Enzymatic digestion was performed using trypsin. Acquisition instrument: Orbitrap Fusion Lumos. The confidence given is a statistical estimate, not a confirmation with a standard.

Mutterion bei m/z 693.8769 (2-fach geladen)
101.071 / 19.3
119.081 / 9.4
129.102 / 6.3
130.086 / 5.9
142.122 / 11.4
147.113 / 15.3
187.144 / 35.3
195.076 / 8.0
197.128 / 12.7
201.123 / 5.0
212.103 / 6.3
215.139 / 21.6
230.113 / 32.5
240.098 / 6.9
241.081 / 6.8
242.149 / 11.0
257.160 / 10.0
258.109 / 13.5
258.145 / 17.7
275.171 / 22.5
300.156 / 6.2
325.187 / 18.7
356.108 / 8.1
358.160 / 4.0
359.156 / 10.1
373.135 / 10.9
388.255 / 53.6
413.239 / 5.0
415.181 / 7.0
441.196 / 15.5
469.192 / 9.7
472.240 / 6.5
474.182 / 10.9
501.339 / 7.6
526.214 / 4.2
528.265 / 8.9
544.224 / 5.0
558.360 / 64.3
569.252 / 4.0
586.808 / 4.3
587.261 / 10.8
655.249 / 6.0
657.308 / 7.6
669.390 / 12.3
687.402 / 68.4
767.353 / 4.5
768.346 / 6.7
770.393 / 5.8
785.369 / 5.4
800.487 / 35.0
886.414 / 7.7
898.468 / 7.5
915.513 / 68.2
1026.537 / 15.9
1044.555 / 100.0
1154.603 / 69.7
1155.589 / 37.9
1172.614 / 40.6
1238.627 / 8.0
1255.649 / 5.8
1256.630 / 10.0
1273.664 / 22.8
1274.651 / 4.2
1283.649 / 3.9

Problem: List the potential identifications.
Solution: ITQEDIEGILQK (99%)

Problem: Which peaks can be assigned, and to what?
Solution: 1044.555 (y9); 1154.603 (y10-H2O); 687.402 (y6); 915.513 (y8); 558.360 (y5); 388.255 (y3); 1172.614 (y10); 1155.589 (y10-NH3); 187.144 (a2); 800.487 (y7); 230.113 (int(TQ)); 1273.664 (y11); 275.171 (y2); 215.139 (b2); 101.071 (imm(Q)); 325.187 (b3-H2O); 258.145 (y2-NH3); 1026.537 (y9-H2O); 147.113 (y1); 258.109 (int(QE)); 197.128 (b2-H2O); 669.390 (y6-H2O); 242.149 (int(LQ)); 474.182 (int(TQED)); 373.135 (int(QED)); 587.261 (b5); 359.156 (int(TQE)); 1256.630 (y11-NH3); 257.160 (y2-H2O); 886.414 (b8); 501.339 (y4); 415.181 (int(DIEG)); 240.098 (int(QE-H2O)); 472.240 (b4); 212.103 (int(TQ-H2O)); 129.102 (y1-H2O); 300.156 (int(IEG)); 130.086 (y1-NH3); 1255.649 (y11-H2O); 413.239 (int(IEGI)); 586.808 (y10^2); 569.252 (b5-H2O); 358.160 (int(EDI))

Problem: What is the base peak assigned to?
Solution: The ion y9 gives the peak at m/z 1044.555; it corresponds to the last 9 residues (EDIEGILQK), charge 1+.

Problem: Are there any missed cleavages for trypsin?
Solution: No missed sites.

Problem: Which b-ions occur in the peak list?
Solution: b2, b4, b5 and b8.

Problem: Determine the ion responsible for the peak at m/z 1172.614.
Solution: m/z 1172.614 corresponds to y10, i.e. the last 10 residues (QEDIEGILQK), charge 1+.